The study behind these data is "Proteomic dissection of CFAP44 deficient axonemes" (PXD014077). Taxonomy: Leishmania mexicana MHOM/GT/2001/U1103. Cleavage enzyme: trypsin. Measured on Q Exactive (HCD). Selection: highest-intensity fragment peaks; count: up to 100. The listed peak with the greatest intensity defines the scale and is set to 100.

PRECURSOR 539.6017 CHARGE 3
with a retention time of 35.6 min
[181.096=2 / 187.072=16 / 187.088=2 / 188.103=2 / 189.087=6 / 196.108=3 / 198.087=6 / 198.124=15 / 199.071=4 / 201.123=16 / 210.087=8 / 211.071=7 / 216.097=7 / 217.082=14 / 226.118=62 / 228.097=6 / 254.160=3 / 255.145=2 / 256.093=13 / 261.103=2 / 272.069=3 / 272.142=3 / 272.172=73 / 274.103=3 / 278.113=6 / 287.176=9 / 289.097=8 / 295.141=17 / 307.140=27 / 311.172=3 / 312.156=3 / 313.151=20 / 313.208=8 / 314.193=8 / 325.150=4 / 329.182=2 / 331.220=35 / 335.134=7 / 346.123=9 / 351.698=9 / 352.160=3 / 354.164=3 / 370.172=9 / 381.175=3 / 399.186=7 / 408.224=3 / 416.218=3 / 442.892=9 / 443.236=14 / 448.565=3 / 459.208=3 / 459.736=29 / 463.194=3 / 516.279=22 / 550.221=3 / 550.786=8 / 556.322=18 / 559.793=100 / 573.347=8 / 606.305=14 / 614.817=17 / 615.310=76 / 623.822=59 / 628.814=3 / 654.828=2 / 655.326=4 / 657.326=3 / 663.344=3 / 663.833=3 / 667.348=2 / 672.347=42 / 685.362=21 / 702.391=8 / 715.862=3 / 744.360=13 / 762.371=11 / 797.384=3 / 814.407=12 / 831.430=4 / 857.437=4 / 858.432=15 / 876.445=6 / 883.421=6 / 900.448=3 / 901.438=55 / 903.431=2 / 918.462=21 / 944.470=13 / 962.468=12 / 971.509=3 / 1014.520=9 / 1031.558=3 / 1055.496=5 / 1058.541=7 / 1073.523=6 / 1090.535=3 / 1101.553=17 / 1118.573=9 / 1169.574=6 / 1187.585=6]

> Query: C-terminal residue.
R (arginine).

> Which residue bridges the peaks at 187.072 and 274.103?
The gap equals 87.031 and corresponds to serine (S), which has a residue mass of 87.032.

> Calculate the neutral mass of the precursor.
Applying (m/z − 1.00728) × 3 yields 1615.783 Da.

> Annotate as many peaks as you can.
331.220  y2+ +RR
573.347  y4+ +LE
287.176  y4++
702.391  y5+ +E
351.698  y5++
831.430  y6+ +E
416.218  y6++
918.462  y7+ +S
459.736  y7++
1031.558  y8+ +I
516.279  y8++
1118.573  y9+ +S
559.793  y9++
623.822  y10++ +Q
672.347  y11++ +P
448.565  y11+++
715.862  y12++ +S
187.072  b2+ +EG
274.103  b3+ +S
313.208  y2-H2O+
314.193  y2-NH3+
443.236  y3-NH3+
556.322  y4-NH3+
685.362  y5-NH3+
814.407  y6-NH3+
900.448  y7-H2O+
901.438  y7-NH3+
1014.520  y8-NH3+
1101.553  y9-NH3+
550.786  y9-H2O++
614.817  y10-H2O++
615.310  y10-NH3++
663.344  y11-H2O++
663.833  y11-NH3++
256.093  b3-H2O+
188.103  int(QS-CO)
189.087  int(SE-CO)
198.087  int(QS-H2O)
198.124  int(PQ-CO)
199.071  int(SE-H2O)
201.123  int(SI)
216.097  int(QS)
217.082  int(SE)
226.118  int(PQ)
295.141  int(SPQ-H2O)
311.172  int(QSI-H2O)
313.151  int(SPQ)
329.182  int(QSI)
346.123  int(SEE)
370.172  int(GSPQ)
459.208  int(ISEE)

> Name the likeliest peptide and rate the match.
{"EGSPQSISEELERR": 0.99}